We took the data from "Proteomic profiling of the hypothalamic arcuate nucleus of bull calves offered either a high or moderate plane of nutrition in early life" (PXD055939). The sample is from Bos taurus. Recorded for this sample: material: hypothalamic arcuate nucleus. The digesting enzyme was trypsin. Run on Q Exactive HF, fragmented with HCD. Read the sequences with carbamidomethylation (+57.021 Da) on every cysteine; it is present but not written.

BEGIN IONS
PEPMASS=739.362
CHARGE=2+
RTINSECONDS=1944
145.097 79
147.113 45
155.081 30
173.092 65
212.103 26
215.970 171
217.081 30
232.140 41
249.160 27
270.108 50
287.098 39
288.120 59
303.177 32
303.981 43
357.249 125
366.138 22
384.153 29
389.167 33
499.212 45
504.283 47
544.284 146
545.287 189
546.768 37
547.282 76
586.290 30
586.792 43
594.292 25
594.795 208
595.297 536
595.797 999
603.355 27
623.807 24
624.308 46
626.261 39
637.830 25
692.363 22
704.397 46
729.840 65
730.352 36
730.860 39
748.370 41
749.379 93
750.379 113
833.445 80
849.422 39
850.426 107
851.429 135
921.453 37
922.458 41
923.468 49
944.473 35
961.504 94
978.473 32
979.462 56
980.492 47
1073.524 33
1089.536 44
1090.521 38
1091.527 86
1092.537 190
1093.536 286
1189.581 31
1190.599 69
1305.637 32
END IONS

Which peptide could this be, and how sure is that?
  TADTQQETVM(+15.99)PLK [99%]

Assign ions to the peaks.
| m/z | ion |
|---|---|
| 147.113 | y1 |
| 357.249 | y3 |
| 504.283 | y4 |
| 603.355 | y5 |
| 704.397 | y6 |
| 833.445 | y7 |
| 961.504 | y8 |
| 545.287 | y9++ |
| 1190.599 | y10 |
| 1305.637 | y11 |
| 173.092 | b2 |
| 288.120 | b3 |
| 389.167 | b4 |
| 944.473 | y8-NH3 |
| 155.081 | b2-H2O |
| 270.108 | b3-H2O |
| 499.212 | b5-H2O |
| 145.097 | a2 |
| 730.352 | precursor-H2O++ |
| 730.860 | precursor-NH3++ |
| 217.081 | internal DT |

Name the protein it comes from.
Caldesmon 1 (CALD1, A0AAA9TRW0), residues 216 to 228.

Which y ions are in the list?
y1, y3, y4, y5, y6, y7, y8, y9, y10 and y11.